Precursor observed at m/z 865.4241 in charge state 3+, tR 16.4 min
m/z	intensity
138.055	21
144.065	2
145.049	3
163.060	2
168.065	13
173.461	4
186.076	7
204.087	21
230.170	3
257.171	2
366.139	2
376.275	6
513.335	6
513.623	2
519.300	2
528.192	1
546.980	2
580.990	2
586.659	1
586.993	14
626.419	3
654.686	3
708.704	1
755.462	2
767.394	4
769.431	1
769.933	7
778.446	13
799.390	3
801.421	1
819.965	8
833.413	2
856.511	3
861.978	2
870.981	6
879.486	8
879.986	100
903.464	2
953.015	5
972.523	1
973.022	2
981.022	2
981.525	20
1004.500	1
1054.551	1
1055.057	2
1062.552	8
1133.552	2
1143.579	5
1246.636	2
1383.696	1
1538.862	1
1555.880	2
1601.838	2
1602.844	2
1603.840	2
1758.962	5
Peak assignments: y1 at 376.275, y2 at 513.335, y2 2+ at 257.171, y3 at 626.419, y4 at 755.462, y5 at 856.511, HexNAc fragment at 138.055, HexNAc fragment at 144.065, HexNAc-2H2O at 168.065, HexNAc-H2O at 186.076, HexNAc at 204.087, HexHexNAc at 366.139, Y0 3+ at 519.300, Hex2HexNAc at 528.192, Y1 3+ at 586.993, Y2 3+ at 654.686, Y3 3+ at 708.704, Y0 2+ at 778.446, Y1 2+ at 879.986, Y1+Fuc 2+ at 953.015, Y2 2+ at 981.525, Y2+Fuc 2+ at 1054.551, Y3 2+ at 1062.552, Y4 2+ at 1143.579, Y0 at 1555.880, Y1 at 1758.962, cleaved tag at 230.170, Y2+Fuc 2+ M+1 at 1055.057
Suggested sequence: [+229.1629]-ENN[+1038.3751]LTELHK[+229.1629] - high
Modifications: a TMT 6/10/11-plex tag on the N-terminus, an N-glycan of composition HexNAc2Hex3Fuc1 on N3 and a TMT 6/10/11-plex tag on K9
Calculated mass: 2593.2523 Da
Mass error: -0.7 ppm
Bonds covered: 5 of 8
Neutral mass: 2593.250 Da
Residues whose order the peaks leave open: E1-L4

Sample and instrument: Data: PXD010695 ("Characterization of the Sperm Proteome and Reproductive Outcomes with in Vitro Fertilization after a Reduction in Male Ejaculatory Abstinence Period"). The material is from Homo sapiens. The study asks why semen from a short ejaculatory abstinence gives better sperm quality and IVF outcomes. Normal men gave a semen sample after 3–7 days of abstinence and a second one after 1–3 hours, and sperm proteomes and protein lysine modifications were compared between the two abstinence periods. Sample details: material: sperm from semen; clinical group: normal. Peptides were produced with trypsin as the protease. MS/MS on Orbitrap Fusion, fragmentation by HCD.